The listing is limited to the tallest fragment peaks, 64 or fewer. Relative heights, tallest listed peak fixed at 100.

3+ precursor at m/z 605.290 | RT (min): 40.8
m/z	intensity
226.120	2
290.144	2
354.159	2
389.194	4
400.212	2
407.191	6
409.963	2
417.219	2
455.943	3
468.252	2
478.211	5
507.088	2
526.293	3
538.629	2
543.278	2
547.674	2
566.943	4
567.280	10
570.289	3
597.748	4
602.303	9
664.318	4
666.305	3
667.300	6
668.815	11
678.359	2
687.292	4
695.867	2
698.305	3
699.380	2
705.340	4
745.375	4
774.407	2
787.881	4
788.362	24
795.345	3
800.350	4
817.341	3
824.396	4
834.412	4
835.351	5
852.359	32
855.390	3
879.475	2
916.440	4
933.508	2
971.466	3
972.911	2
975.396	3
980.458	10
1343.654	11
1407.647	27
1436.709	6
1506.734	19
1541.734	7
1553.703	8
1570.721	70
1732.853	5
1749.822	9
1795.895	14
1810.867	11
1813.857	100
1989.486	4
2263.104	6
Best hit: DKYAENLKGESAM[Oxidation]WR
Match probability: 0.99
Next best: -
Elemental formula: C78H120N22O26S | Matched intensity: 64% | Cleavages seen: 9 of 14 | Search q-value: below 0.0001 | Order not shown by the fragments: E5-L7, A12-R15
Peaks accounted for:
| m/z | ion |
|---|---|
| 226.120 | b2-H2O |
| 290.144 | y4 2+ |
| 407.191 | b3 |
| 566.943 | y14 3+ |
| 602.303 | y5-CH4SO |
| 666.305 | y5 |
| 668.815 | y11 2+ |
| 788.362 | y7-CH4SO |
| 795.345 | y6 |
| 834.412 | b7 |
| 835.351 | y7-NH3 |
| 852.359 | y7 |
| 980.458 | y8 |
| 1407.647 | y12 |
| 1506.734 | y13-CH4SO |
| 1553.703 | y13-NH3 |
| 1570.721 | y13 |
| 1813.857 | precursor |

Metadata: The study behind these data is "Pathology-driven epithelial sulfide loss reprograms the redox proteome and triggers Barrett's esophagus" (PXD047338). Sampled organism(s): Homo sapiens. Experimental condition: material: esophageal biopsy. Proteins were digested with trypsin. Instrument for these spectra: timsTOF Pro 2.